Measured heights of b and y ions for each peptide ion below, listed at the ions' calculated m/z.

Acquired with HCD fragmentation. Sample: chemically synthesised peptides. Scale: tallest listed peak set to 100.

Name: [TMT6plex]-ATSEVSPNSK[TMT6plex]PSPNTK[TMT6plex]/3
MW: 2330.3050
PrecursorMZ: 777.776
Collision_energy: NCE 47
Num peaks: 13
301.207 42 b(1)
376.276 30 y(1)
402.255 22 b(2)
477.323 24 y(2)
489.287 28 b(3)
591.366 15 y(3)
618.330 100 b(4)
688.419 50 y(4)
717.398 35 b(5)
775.451 15 y(5)
804.430 26 b(6)
872.504 31 y(6)
1015.526 6 b(8)

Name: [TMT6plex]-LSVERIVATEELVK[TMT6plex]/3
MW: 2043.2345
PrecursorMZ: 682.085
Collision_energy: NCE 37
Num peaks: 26
343.254 24 b(1)
376.276 100 y(1)
407.753 34 b(5)++
430.286 11 b(2)
464.295 8 b(6)++
475.344 65 y(2)
513.829 12 b(7)++
529.355 16 b(3)
549.348 16 b(8)++
588.428 45 y(3)
599.871 8 b(9)++
658.397 22 b(4)
664.393 42 b(10)++
693.930 24 y(10)++
717.471 31 y(4)
728.914 79 b(11)++
758.451 6 y(11)++
785.456 49 b(12)++
807.985 10 y(12)++
834.990 20 b(13)++
846.513 15 y(5)
851.501 38 y(13)++
947.561 17 y(6)
1018.598 16 y(7)
1026.651 4 b(7)
1117.667 6 y(8)

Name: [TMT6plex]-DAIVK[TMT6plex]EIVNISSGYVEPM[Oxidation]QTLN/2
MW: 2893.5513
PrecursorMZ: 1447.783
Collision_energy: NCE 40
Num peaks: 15
345.197 34 b(1)
416.234 20 b(2)
529.318 43 b(3)
628.387 41 b(4)
719.339 43 y(6)
821.003 27 b(11)++
893.030 57 b(13)++
974.561 66 b(14)++
985.645 44 b(5)
1024.096 32 b(15)++
1088.617 36 b(16)++
1114.687 100 b(6)
1227.771 74 b(7)
1326.840 44 b(8)
1440.883 48 b(9)

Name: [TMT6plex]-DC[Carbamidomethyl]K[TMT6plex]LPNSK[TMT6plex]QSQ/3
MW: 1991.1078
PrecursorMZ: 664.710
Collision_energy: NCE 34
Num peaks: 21
147.076 26 y(1)
234.108 3 y(2)
345.197 57 b(1)
362.167 3 y(3)
431.746 46 b(3)++
488.289 100 b(4)++
505.228 9 b(2)
509.280 14 y(7)++
536.815 9 b(5)++
593.836 31 b(6)++
637.352 11 b(7)++
719.425 11 y(4)
744.451 6 y(9)++
806.457 17 y(5)
815.981 6 b(8)++
824.466 46 y(10)++
862.486 11 b(3)
920.500 26 y(6)
975.570 20 b(4)
1017.553 74 y(7)
1130.637 9 y(8)

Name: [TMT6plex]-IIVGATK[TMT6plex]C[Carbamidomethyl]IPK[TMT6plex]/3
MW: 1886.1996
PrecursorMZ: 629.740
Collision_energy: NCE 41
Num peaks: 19
343.254 59 b(1)
376.276 22 y(1)
456.338 37 b(2)
473.328 100 y(2)
555.407 21 b(3)
571.389 8 b(7)++
586.413 8 y(3)
602.878 6 y(6)++
612.428 13 b(4)
638.397 5 y(7)++
651.404 24 b(8)++
666.907 13 y(8)++
683.465 11 b(5)
707.946 6 b(9)++
716.442 17 y(9)++
746.443 9 y(4)
772.984 19 y(10)++
784.513 5 b(6)
1332.807 3 y(8)

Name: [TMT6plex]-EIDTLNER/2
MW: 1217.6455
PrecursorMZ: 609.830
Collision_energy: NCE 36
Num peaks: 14
175.119 60 y(1)
304.162 7 y(2)
359.213 35 b(1)
418.204 4 y(3)
472.297 14 b(2)
531.289 5 y(4)
587.324 95 b(3)
632.336 100 y(5)
688.371 49 b(4)
747.363 12 y(6)
801.456 26 b(5)
860.447 23 y(7)
915.498 21 b(6)
1044.541 18 b(7)

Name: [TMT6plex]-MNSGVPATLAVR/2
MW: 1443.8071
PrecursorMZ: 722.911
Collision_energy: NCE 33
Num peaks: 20
175.119 80 y(1)
274.187 4 y(2)
345.224 7 y(3)
361.211 49 b(1)
458.309 4 y(4)
475.254 22 b(2)
559.356 2 y(5)
562.286 13 b(3)
619.307 24 b(4)
718.376 100 b(5)
727.446 58 y(7)
826.515 4 y(8)
883.536 11 y(9)
886.465 7 b(7)
970.568 14 y(10)
987.513 10 b(8)
1084.611 29 y(11)
1100.597 4 b(9)
1171.634 11 b(10)
1270.703 14 b(11)

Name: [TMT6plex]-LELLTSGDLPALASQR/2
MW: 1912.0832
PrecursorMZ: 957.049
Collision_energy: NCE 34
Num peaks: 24
175.119 26 y(1)
303.178 6 y(2)
343.254 54 b(1)
390.210 12 y(3)
461.247 13 y(4)
472.297 100 b(2)
574.331 5 y(5)
585.381 70 b(3)
645.368 3 y(6)
698.465 50 b(4)
742.421 27 y(7)
799.513 19 b(5)
855.505 78 y(8)
886.545 8 b(6)
943.566 4 b(7)
970.532 4 y(9)
1027.553 10 y(10)
1058.593 40 b(8)
1114.585 13 y(11)
1171.677 13 b(9)
1215.633 17 y(12)
1328.717 7 y(13)
1339.767 2 b(11)
1441.801 3 y(14)

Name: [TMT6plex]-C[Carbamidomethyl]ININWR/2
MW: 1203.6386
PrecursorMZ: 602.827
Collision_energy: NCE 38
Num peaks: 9
175.119 94 y(1)
361.198 22 y(2)
390.201 72 b(1)
475.241 6 y(3)
503.285 33 b(2)
617.328 100 b(3)
730.412 34 b(4)
815.452 20 y(6)
844.455 43 b(5)

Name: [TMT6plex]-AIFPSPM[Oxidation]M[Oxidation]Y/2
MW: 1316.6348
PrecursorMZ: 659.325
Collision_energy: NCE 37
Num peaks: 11
182.081 1 y(1)
301.207 27 b(1)
329.117 12 y(2)
414.291 53 b(2)
476.152 5 y(3)
561.360 100 b(3)
573.205 12 y(4)
658.413 7 b(4)
745.445 62 b(5)
842.497 1 b(6)
989.533 3 b(7)

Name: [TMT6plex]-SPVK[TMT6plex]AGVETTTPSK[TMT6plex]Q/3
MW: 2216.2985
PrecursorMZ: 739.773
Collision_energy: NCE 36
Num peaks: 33
147.076 4 y(1)
317.202 62 b(1)
344.713 16 y(4)++
395.237 3 y(5)++
435.794 19 b(4)++
471.313 13 b(5)++
499.824 33 b(6)++
504.334 14 y(2)
513.323 9 b(3)
549.358 25 b(7)++
591.366 11 y(3)
613.879 38 b(8)++
664.403 22 b(9)++
688.419 100 y(4)
714.927 18 b(10)++
765.451 14 b(11)++
789.467 18 y(5)
852.998 4 y(12)++
857.493 1 b(13)++
870.581 4 b(4)
890.514 13 y(6)
941.618 4 b(5)
951.059 13 y(14)++
991.562 13 y(7)
998.640 3 b(6)
1097.708 2 b(7)
1120.605 8 y(8)
1219.673 2 y(9)
1226.751 2 b(8)
1276.695 5 y(10)
1347.732 4 y(11)
1428.846 2 b(10)
1529.894 2 b(11)

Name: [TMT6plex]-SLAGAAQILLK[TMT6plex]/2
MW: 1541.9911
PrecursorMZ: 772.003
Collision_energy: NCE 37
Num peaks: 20
317.202 69 b(1)
376.276 100 y(1)
430.286 60 b(2)
489.360 57 y(2)
501.323 51 b(3)
558.345 35 b(4)
602.444 50 y(3)
629.382 47 b(5)
700.419 37 b(6)
715.528 22 y(4)
828.478 60 b(7)
843.586 13 y(5)
914.624 16 y(6)
941.562 32 b(8)
985.661 6 y(7)
1042.682 18 y(8)
1054.646 24 b(9)
1113.719 14 y(9)
1167.730 10 b(10)
1226.803 6 y(10)

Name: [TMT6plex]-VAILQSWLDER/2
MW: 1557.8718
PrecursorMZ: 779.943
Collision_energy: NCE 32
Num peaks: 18
175.119 24 y(1)
304.162 100 y(2)
329.239 1 b(1)
400.276 27 b(2)
419.188 4 y(3)
513.360 23 b(3)
532.273 1 y(4)
626.444 17 b(4)
718.352 3 y(5)
754.502 14 b(5)
805.384 7 y(6)
841.534 12 b(6)
933.442 6 y(7)
1027.614 3 b(7)
1046.526 8 y(8)
1140.698 3 b(8)
1159.611 9 y(9)
1255.725 20 b(9)